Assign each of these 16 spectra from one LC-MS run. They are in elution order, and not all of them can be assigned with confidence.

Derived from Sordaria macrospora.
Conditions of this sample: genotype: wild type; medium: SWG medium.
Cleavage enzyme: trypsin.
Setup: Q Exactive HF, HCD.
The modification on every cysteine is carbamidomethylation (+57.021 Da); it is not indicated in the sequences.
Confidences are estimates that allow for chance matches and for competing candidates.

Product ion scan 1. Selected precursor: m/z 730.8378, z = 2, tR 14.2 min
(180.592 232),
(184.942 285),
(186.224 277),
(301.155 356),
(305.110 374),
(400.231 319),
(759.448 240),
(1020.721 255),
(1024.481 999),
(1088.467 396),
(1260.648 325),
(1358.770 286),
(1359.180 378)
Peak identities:
ion	m/z
b3	301.155
y3	400.231
y9-CH4SO	1024.481
y9	1088.467
Candidate: VSNAPDSNQM[Oxidation]PQR with an M+1 precursor
Certainty: medium
Next best: none close

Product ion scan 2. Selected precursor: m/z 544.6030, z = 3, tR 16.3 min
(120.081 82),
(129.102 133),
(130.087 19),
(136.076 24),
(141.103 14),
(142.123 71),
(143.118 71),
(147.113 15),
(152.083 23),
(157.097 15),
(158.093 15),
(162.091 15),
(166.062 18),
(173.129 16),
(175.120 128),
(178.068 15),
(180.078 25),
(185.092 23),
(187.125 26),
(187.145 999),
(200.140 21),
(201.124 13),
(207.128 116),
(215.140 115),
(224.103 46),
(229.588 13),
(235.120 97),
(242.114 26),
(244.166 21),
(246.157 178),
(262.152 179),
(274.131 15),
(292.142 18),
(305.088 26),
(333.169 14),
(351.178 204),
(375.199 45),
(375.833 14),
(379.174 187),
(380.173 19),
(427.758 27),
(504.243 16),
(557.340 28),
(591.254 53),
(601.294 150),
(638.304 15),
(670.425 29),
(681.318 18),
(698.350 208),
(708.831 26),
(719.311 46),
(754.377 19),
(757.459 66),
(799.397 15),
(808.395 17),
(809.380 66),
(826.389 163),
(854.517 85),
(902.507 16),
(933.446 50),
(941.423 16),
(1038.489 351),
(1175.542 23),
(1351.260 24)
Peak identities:
ion	m/z
y1-NH3	158.093
internal LS-CO	173.129
y1	175.120
a2	187.145
internal LS	201.124
b2	215.140
internal SGP-H2O	224.103
internal PH	235.120
internal SGP	242.114
y2	246.157
internal GPH	292.142
y3	375.199
internal SGPH	379.174
y4	504.243
y5	601.294
y6-NH3	681.318
y6	698.350
y13(2+)	708.831
y7-H2O	808.395
y7-NH3	809.380
b9	933.446
y9	1038.489
y10	1175.542
Candidate: TLSGPHPDQPPEEAR with an M+1 precursor
Certainty: high
Next best: none close

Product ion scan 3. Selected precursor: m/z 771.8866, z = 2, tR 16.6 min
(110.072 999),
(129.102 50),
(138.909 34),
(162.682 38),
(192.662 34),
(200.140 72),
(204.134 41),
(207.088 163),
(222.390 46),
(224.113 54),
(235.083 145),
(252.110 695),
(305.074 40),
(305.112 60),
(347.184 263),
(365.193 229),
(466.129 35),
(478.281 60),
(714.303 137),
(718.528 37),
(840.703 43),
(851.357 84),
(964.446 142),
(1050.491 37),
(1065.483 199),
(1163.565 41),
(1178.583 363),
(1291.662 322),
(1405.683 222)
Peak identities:
ion	m/z
immonium H	110.072
y1-H2O	129.102
y2	204.134
a2	224.113
b2-NH3	235.083
b2	252.110
b3-H2O	347.184
b3	365.193
b4	478.281
y7	714.303
y8	851.357
y9	964.446
y11	1178.583
y12	1291.662
Candidate: HNILTLHSSANEGK with a sodium ion in place of a proton (+21.982 Da); the site is not settled
Certainty: fairly high
Next best: none close

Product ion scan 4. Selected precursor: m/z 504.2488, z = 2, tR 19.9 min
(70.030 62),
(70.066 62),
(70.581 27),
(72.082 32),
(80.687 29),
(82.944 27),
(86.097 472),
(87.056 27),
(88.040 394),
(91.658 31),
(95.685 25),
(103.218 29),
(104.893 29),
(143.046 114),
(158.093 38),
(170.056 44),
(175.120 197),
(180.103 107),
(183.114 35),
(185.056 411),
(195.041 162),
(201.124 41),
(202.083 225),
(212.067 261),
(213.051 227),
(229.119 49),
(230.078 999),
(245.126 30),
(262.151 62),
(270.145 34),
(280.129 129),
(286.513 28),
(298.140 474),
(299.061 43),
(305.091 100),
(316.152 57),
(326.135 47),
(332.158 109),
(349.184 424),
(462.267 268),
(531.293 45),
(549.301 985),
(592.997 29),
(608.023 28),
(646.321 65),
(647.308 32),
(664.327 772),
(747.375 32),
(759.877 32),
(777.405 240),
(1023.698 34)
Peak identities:
ion	m/z
immonium L/I	86.097
immonium N	87.056
a1	88.040
y1-NH3	158.093
y1	175.120
internal SL-H2O	183.114
internal SL	201.124
a2	202.083
b2-H2O	212.067
b2-NH3	213.051
internal LD	229.119
b2	230.078
y2-NH3	245.126
y2	262.151
internal LDS-H2O	298.140
internal LDS	316.152
b3-NH3	326.135
y3-NH3	332.158
y3	349.184
y4	462.267
y5-H2O	531.293
y5	549.301
y6-H2O	646.321
y6	664.327
y7	777.405
Candidate: DNLDSLSSR with an M+1 precursor
Certainty: high
Next best: none close

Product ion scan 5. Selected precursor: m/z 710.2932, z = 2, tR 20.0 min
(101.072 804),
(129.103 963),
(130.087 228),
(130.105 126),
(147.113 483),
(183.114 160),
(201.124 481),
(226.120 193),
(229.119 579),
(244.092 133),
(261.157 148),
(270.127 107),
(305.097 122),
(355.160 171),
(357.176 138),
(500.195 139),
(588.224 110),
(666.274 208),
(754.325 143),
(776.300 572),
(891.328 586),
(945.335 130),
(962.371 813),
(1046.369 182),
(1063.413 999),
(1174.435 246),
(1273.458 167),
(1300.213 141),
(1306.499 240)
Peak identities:
ion	m/z
immonium Q	101.072
y1-H2O	129.103
y1-NH3	130.087
y1-H2O+i	130.105
y1	147.113
a2	201.124
b2	229.119
internal DQ	244.092
y2	261.157
b3	357.176
b6	666.274
y6	754.325
y7	891.328
y8-NH3	945.335
y8	962.371
y9	1063.413
y10-NH3	1174.435
y11	1306.499
Candidate: LDQTADFECGNK with a sodium ion in place of a proton (+21.982 Da); the site is not settled
Certainty: fairly high
Next best: none close

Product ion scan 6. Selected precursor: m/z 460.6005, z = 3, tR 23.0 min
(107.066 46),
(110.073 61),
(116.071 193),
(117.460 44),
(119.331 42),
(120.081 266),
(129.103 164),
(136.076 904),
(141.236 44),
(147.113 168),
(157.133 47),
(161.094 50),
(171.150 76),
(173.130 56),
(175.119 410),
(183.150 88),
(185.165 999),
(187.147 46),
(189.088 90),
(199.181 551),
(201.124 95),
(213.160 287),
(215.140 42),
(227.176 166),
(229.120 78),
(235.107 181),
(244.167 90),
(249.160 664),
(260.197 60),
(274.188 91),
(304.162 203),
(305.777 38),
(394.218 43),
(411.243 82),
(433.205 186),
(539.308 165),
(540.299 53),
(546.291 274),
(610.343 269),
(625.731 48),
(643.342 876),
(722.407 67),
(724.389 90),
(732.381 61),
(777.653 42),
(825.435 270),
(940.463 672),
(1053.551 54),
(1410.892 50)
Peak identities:
ion	m/z
immonium H	110.073
y1	175.119
a2	185.165
b2	213.160
y2	274.188
y3-NH3	394.218
y3	411.243
y4	539.308
y5	610.343
y6	724.389
y7	825.435
y8	940.463
y9	1053.551
Candidate: VIIIDTNAQHVR with an M+1 precursor
Certainty: high
Next best: none close

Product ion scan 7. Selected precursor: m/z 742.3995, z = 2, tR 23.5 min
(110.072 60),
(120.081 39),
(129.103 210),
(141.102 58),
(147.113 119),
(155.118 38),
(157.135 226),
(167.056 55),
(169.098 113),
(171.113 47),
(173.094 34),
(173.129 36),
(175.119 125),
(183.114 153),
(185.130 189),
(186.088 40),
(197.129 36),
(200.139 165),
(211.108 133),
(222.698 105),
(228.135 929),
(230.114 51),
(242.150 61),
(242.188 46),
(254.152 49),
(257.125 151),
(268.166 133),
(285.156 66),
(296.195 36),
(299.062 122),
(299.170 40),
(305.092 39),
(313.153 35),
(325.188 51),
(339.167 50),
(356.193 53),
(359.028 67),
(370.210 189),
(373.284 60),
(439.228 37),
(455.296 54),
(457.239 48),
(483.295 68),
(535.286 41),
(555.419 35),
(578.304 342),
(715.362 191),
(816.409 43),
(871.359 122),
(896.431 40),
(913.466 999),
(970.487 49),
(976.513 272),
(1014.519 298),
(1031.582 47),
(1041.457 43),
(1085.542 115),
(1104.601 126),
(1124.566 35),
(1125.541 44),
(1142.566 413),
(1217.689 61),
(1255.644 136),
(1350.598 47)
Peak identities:
ion	m/z
immonium H	110.072
immonium F	120.081
internal LG	171.113
y1	175.119
a2	200.139
b2-NH3	211.108
b2	228.135
internal GAT	230.114
internal LGA	242.150
internal GAQ	257.125
internal NLG	285.156
internal NLGA	356.193
y8(2+)	457.239
y5	578.304
y6	715.362
y7	816.409
y8-NH3	896.431
y8	913.466
y9	1014.519
y10	1085.542
y11-H2O	1124.566
y11-NH3	1125.541
y11	1142.566
y12	1255.644
Candidate: LNLGATPTHGAQFR with an M+1 precursor
Certainty: high
Next best: none close

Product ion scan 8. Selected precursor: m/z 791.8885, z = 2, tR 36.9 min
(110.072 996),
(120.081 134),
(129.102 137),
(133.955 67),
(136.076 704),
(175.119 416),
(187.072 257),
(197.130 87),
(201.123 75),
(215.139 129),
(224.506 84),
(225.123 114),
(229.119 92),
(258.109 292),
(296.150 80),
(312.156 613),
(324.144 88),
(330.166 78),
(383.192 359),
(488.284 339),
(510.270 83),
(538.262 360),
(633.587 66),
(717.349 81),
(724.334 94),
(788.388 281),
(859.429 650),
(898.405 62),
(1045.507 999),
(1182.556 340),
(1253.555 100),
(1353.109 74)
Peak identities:
ion	m/z
immonium H	110.072
y1	175.119
internal DA	187.072
a2	201.123
b2	229.119
internal HW-CO	296.150
b3-H2O	312.156
internal HW	324.144
b3	330.166
b4-H2O	383.192
y4	488.284
a5	510.270
b5	538.262
y6	717.349
b6	724.334
y7	788.388
y8	859.429
y9	1045.507
y10	1182.556
Candidate: [Formyl]-TVTAHWAANDAIER
Certainty: fairly high
Next best: none close

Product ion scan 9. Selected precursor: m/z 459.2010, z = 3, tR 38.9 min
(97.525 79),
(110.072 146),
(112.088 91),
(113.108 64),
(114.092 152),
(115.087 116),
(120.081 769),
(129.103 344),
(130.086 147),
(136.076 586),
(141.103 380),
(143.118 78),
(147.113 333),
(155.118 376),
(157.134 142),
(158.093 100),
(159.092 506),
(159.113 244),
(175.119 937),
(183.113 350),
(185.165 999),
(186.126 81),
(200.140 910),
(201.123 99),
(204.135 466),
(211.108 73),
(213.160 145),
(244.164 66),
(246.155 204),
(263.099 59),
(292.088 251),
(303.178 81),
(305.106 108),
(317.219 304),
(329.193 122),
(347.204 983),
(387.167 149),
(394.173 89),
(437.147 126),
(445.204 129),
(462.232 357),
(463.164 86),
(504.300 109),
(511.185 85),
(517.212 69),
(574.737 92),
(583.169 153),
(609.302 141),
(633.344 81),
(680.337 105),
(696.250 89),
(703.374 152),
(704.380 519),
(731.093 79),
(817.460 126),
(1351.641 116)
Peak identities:
ion	m/z
immonium R-NH3	112.088
immonium F	120.081
y1-NH3	158.093
y1	175.119
a2	200.140
b2-NH3	211.108
y2	246.155
y3-H2O	329.193
y3	347.204
y4-NH3	445.204
y4	462.232
y9(2+)	517.212
y10(2+)	574.737
b5	583.169
y5	609.302
y6	680.337
b6	696.250
Candidate: NIDSDLAFDTAR with a calcium ion in place of two protons (+37.947 Da) (unlocalised)
Certainty: fairly high
Next best: none close

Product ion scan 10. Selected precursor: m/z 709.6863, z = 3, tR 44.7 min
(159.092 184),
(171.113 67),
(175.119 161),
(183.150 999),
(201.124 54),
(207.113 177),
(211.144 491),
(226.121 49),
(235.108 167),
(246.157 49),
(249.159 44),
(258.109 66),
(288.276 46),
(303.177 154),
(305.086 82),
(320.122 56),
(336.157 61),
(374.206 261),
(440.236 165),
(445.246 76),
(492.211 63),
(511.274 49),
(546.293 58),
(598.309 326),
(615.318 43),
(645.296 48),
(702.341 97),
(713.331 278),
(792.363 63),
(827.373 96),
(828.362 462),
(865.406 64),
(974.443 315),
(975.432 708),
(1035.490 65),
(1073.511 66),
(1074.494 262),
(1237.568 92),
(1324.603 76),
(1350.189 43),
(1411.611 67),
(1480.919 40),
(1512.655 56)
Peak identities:
ion	m/z
b2	171.113
y1	175.119
internal PI-CO	183.150
internal YA-CO	207.113
internal PI	211.144
internal YA	235.108
y2	246.157
y3	303.177
internal YAT	336.157
internal PIY	374.206
y4	440.236
internal PIYA	445.246
y5	511.274
internal PIYAT	546.293
y6	598.309
y7	713.331
y15(2+)	792.363
y8	828.362
y9	975.432
y10	1074.494
y11	1237.568
y12	1324.603
y13	1411.611
y14	1512.655
Candidate: AVPIYATSSYVFN[Deamidated]DSAHGAR
Certainty: fairly high
Next best: none close

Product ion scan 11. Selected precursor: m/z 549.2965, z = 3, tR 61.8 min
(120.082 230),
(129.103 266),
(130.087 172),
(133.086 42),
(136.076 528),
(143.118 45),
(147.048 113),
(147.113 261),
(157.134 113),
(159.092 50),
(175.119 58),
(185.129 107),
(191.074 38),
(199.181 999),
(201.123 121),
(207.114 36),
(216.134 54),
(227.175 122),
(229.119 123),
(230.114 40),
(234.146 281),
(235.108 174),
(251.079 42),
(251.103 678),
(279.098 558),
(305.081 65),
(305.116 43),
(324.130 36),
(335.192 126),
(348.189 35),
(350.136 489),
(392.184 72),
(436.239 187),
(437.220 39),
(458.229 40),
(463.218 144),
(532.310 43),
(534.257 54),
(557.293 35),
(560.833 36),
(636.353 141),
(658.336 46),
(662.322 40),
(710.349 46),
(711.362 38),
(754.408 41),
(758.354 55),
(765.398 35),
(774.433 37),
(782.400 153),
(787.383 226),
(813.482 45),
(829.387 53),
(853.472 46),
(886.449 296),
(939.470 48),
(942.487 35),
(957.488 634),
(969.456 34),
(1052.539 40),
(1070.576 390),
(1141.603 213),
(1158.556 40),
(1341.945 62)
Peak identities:
ion	m/z
y1-H2O	129.103
y1-NH3	130.087
immonium Y	136.076
y1	147.113
internal AL-CO	157.134
y3-H2O(2+)	159.092
internal AL	185.129
a2	199.181
internal TV	201.123
internal YA-CO	207.114
y2-H2O	216.134
b2	227.175
internal LD	229.119
y2	234.146
internal YA	235.108
internal DY-CO	251.103
internal DY	279.098
y3	335.192
internal YAL	348.189
internal DYA	350.136
internal LDY	392.184
y4	436.239
internal LDYA	463.218
y6	636.353
y13(2+)	710.349
y7	787.383
y8	886.449
y9-H2O	939.470
y9	957.488
y10	1070.576
y11	1141.603
Candidate: LLDYALAVETVTTSK and a sodium ion in place of a proton (+21.982 Da), position not fixed by the fragments
Certainty: fairly high
Next best: none close

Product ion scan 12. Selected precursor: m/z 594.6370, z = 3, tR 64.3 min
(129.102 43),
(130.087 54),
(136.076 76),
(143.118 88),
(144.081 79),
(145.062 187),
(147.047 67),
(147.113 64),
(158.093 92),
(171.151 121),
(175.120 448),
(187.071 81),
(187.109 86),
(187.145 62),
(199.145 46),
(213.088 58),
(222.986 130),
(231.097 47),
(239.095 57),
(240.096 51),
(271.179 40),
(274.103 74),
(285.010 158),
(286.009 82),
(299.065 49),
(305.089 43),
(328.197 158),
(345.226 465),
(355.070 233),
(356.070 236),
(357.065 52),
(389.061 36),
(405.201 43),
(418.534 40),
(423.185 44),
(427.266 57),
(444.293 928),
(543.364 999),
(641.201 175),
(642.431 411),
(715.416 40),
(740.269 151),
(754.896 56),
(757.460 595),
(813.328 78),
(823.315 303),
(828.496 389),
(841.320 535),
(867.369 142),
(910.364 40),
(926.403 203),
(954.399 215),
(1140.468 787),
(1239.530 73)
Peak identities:
ion	m/z
b2	145.062
y1-NH3	158.093
internal VV-CO	171.151
y1	175.120
internal GE	187.071
internal VV	199.145
internal ET-H2O	213.088
internal ET	231.097
y2-NH3	271.179
b3	274.103
y3-NH3	328.197
y3	345.226
y4-NH3	427.266
y4	444.293
y5	543.364
b6	641.201
y6	642.431
b7	740.269
y14(2+)	754.896
y7	757.460
a8	813.328
b8-H2O	823.315
y8	828.496
b8	841.320
a9	926.403
b9	954.399
b11	1140.468
b12	1239.530
Candidate: SGETEDVTIADVVVGIR with a sodium ion in place of a proton (+21.982 Da); the site is not settled
Certainty: fairly high
Next best: none close

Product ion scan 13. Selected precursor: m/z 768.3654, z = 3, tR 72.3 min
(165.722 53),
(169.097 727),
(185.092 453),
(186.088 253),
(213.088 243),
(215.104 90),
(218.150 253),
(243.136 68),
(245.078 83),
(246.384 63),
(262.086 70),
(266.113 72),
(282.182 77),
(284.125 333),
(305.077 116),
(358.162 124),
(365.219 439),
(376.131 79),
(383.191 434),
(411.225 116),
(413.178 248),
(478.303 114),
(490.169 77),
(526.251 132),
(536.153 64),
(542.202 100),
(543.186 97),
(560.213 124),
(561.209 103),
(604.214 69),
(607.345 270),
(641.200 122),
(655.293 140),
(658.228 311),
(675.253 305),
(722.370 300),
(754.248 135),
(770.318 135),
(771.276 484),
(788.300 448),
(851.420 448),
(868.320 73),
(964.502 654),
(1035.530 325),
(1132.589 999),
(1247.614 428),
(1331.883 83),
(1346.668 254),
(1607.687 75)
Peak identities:
ion	m/z
internal PA	169.097
internal DP-CO	185.092
b2	186.088
internal DP	213.088
internal VD	215.104
y2	218.150
internal LE	243.136
internal ED	245.078
internal NM[Oxidation]	262.086
internal PAL	282.182
internal DPA	284.125
internal LED	358.162
y3	365.219
internal NNM[Oxidation]	376.131
internal PAVD	383.191
internal PALE	411.225
y4	478.303
internal NNM[Oxidation]N	490.169
internal PALED	526.251
b5	561.209
y5	607.345
internal PALEDE	655.293
b6-NH3	658.228
b6	675.253
y6	722.370
b7-H2O	771.276
y7	851.420
y8	964.502
y9	1035.530
y10	1132.589
y11	1247.614
y12	1346.668
Candidate: [Carbamyl]-AANNM[Oxidation]NNPAVDPALEDELFAK
Certainty: medium
Next best: none close

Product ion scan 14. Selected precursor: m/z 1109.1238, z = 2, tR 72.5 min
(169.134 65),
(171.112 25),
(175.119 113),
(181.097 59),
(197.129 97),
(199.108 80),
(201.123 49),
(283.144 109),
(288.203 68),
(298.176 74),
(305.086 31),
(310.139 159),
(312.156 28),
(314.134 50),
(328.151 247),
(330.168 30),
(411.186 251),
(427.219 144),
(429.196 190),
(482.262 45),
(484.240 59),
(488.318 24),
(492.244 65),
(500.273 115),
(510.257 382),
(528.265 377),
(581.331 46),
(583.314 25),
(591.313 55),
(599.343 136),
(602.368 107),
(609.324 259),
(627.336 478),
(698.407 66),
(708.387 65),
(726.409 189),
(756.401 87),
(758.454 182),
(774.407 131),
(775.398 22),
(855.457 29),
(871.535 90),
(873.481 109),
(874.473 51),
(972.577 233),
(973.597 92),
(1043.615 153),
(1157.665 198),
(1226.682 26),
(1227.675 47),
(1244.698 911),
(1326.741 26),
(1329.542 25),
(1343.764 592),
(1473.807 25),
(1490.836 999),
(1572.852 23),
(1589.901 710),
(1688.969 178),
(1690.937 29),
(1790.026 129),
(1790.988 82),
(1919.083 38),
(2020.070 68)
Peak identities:
ion	m/z
a2	169.134
internal LG	171.112
y1	175.119
internal PT-H2O	181.097
b2	197.129
internal PT	199.108
internal TV	201.123
y2	288.203
b3	298.176
internal PTE-H2O	310.139
internal ETV-H2O	312.156
internal PTE	328.151
internal ETV	330.168
b4	427.219
internal PTET	429.196
y4	488.318
a5	500.273
b5-H2O	510.257
b5	528.265
a6	599.343
y5	602.368
b6-H2O	609.324
b6	627.336
a7	698.407
b7-H2O	708.387
b7	726.409
y7	758.454
b8-H2O	855.457
y8	871.535
b8	873.481
y9	972.577
y10	1043.615
y11	1157.665
y12-H2O	1226.682
y12-NH3	1227.675
y12	1244.698
y13-NH3	1326.741
y13	1343.764
y14-NH3	1473.807
y14	1490.836
y15-NH3	1572.852
y15	1589.901
y16	1688.969
y17	1790.026
y18	1919.083
Candidate: VPTETVVFVSNATLGVNTVLR with an M+1 precursor
Certainty: high
Next best: none close

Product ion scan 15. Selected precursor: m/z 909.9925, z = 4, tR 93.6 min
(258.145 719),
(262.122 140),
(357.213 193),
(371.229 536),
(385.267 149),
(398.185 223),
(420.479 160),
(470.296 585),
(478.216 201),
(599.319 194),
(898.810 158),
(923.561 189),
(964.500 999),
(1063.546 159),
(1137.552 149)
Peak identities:
ion	m/z
b3	258.145
b4	371.229
b5	470.296
y4	478.216
internal PIPQY	599.319
y8	964.500
Candidate: SGILVPIPQYPLYTASLSILNATCVPYLLDESK with an M+1 precursor
Certainty: low
Next best: none close

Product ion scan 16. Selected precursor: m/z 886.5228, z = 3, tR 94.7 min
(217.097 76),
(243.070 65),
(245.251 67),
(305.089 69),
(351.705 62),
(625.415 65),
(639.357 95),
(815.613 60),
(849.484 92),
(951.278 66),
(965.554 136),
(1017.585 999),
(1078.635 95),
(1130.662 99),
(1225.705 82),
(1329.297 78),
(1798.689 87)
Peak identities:
ion	m/z
y6	639.357
y8	849.484
b9	965.554
y10	1017.585
b10	1078.635
y11	1130.662
b11	1225.705
Candidate: LPGLLQITELFSTIIPAPIPQAPAR with an M+1 precursor
Certainty: fairly high
Next best: none close